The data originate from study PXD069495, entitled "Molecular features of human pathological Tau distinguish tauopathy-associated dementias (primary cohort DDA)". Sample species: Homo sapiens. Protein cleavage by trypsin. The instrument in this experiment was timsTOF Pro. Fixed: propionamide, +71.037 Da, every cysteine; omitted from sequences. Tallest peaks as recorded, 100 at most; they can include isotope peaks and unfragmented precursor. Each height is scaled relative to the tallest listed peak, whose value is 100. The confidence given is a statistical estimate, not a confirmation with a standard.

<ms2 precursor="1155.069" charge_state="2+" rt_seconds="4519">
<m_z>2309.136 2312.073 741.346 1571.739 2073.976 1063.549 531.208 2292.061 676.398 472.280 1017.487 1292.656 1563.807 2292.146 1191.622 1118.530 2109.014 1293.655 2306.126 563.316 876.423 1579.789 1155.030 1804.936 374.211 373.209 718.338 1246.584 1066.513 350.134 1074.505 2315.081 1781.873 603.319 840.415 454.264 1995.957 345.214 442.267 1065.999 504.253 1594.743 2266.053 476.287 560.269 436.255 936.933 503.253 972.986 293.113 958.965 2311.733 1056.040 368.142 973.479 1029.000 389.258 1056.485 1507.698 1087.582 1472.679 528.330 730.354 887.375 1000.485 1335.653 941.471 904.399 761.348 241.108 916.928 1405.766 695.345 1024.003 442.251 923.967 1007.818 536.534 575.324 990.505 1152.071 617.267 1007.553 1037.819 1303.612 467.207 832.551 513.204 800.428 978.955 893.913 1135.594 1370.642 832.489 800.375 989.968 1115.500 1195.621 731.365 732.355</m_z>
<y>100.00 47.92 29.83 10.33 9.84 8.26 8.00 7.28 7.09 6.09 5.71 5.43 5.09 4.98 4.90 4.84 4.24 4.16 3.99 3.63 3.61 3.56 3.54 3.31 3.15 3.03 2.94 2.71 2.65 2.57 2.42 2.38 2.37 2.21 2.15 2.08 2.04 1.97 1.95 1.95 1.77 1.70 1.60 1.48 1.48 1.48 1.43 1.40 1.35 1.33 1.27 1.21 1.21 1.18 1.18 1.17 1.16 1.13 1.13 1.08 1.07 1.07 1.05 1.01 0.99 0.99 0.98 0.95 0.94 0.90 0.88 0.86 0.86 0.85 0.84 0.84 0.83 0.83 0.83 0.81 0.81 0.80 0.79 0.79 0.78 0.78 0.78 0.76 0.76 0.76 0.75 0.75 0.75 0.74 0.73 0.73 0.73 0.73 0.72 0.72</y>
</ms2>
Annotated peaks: 389.26 -> y3, 476.29 -> y4, 563.32 -> y5, 676.40 -> y6, 832.49 -> y8, 1063.55 -> y10, 1191.62 -> y12, 1292.66 -> y13, 1405.77 -> y14, 1579.79 -> y15, 1995.96 -> y18, 2109.01 -> y19, 442.27 -> b4, 730.35 -> b6, 904.40 -> b7, 1017.49 -> b8, 1118.53 -> b9, 1246.58 -> b11, 1303.61 -> b12, 989.97 -> y18-NH3 2+, 887.38 -> b7-NH3, 2309.14 -> precursor, 1293.66 -> y13 isotope
First choice: LSLQNCCLTGAGCGVLSSTLR (confident, 99%)
PTMs: only the fixed ones | Intensity explained: 42% | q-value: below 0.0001 | Protein match: Ribonuclease inhibitor (RNH1, P13489) | Location: 90-110 | Species: Homo sapiens